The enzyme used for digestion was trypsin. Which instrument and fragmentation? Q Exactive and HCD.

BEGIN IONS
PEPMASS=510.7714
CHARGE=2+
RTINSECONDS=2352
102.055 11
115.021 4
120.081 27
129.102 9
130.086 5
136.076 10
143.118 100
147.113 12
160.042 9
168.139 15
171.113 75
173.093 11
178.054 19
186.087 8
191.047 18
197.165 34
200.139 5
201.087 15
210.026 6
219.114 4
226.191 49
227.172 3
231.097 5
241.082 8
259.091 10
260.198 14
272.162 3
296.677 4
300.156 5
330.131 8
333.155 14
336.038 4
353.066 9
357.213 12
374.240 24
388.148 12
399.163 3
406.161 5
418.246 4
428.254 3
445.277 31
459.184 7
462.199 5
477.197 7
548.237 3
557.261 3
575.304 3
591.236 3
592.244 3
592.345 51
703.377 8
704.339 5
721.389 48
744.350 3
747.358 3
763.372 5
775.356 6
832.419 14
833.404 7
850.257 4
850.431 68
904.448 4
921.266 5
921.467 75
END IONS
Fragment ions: 147.113 (y1) | 260.198 (y2) | 374.240 (y3) | 445.277 (y4) | 592.345 (y5) | 296.677 (y5 2+) | 721.389 (y6) | 850.431 (y7) | 921.467 (y8) | 171.113 (b2) | 300.156 (b3) | 129.102 (y1-H2O) | 130.086 (y1-NH3) | 357.213 (y3-NH3) | 428.254 (y4-NH3) | 703.377 (y6-H2O) | 832.419 (y7-H2O) | 833.404 (y7-NH3) | 904.448 (y8-NH3) | 143.118 (a2) | 272.162 (a3) | 173.093 (internal AE-CO) | 186.087 (internal AN) | 201.087 (internal AE) | 219.114 (internal FA) | 231.097 (internal EE-CO) | 241.082 (internal EE-H2O) | 259.091 (internal EE) | 330.131 (internal AEE) | 333.155 (internal FAN) | 388.148 (internal EEF-H2O) | 406.161 (internal EEF) | 462.199 (internal EFAN) | 477.197 (internal AEEF) | 102.055 (immonium E) | 120.081 (immonium F)
Ranking:
- VAEEFANLK [99%]
Chemical formula: C46H73N11O15; Error: -0.5 ppm; Share of listed intensity explained: 75%; Observed mass: 1019.528 Da; Stretches of unproven order: none